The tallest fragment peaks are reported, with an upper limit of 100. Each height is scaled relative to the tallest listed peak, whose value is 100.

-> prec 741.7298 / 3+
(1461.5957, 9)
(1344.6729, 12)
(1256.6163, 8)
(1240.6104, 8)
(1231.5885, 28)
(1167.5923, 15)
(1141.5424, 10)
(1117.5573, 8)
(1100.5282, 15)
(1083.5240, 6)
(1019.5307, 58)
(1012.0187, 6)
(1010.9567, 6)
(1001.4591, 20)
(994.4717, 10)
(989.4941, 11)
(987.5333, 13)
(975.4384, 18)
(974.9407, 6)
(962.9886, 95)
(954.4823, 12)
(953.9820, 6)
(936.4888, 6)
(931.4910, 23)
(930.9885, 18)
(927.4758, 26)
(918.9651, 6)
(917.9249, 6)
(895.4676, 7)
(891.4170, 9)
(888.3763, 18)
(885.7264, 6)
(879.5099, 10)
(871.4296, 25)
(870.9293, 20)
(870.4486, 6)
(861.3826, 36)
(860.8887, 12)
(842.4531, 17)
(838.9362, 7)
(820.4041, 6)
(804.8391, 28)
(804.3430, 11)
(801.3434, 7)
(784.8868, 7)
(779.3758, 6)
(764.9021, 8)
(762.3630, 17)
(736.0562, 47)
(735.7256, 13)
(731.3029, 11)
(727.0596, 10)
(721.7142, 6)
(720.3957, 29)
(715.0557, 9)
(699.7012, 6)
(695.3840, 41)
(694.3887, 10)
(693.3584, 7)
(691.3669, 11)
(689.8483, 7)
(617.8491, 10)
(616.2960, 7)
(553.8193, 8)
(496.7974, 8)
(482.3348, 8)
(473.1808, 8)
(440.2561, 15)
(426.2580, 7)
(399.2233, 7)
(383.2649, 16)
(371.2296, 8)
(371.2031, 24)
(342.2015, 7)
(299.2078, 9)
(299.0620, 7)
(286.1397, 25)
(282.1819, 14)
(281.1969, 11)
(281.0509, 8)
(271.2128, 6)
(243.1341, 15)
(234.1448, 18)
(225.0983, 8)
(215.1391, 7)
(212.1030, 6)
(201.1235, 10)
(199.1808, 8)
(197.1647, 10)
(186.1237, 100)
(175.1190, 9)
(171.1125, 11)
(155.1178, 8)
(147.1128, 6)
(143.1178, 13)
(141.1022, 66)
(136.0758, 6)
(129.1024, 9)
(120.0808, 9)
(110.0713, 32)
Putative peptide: K[Carbamidomethyl]LALTASHINQM[Oxidation]FPNIHSK
Chance of being right: 80%
Other contenders: [Carbamidomethyl]-KLALTASHINQM[Oxidation]FPNIHSK [10%]
The doubt is over which residue is modified.
Source protein: Condensin complex subunit dpy-26 (dpy-26, G5EGE9)
Taxon: Caenorhabditis elegans
Observed mass: 2222.168 Da
Fragment ions (first sequence):
147.1128: y1
234.1448: y2
371.2031: y3
695.3840: y6
842.4531: y7
989.4941: y8
1231.5885: y10
616.2960: y10^2
1344.6729: y11
784.8868: y13^2
820.4041: y14^2
870.9293: y15^2
927.4758: y16^2
962.9886: y17^2
1019.5307: y18^2
299.2078: b2
879.5099: b8
440.2561: b8^2
496.7974: b9^2
553.8193: b10^2
617.8491: b11^2
691.3669: b12^2
764.9021: b13^2
870.4486: b15^2
129.1024: y1-H2O
1100.5282: y9-NH3
1167.5923: y10-CH4SO
895.4676: y16-CH4SO^2
918.9651: y16-NH3^2
930.9885: y17-CH4SO^2
953.9820: y17-H2O^2
954.4823: y17-NH3^2
987.5333: y18-CH4SO^2
281.1969: b2-H2O
282.1819: b2-NH3
141.1022: b2-H2O^2
271.2128: a2
720.3957: p-CH4SO^3
735.7256: p-H2O^3
736.0562: p-NH3^3
212.1030: internal PN
215.1391: internal LT
225.0983: internal SH
110.0713: immonium H
120.0808: immonium F
871.4296: y15^2 M+1
931.4910: y17-CH4SO^2 M+1

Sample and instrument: The sample material stems from Caenorhabditis elegans. Sample details: treatment: BS3 cross-linking; dose: 0.5 mM BS3; extract: in-gel trypsin digest of cross-linked bands. Protein digestion was performed with trypsin. The data come from Orbitrap Ascend.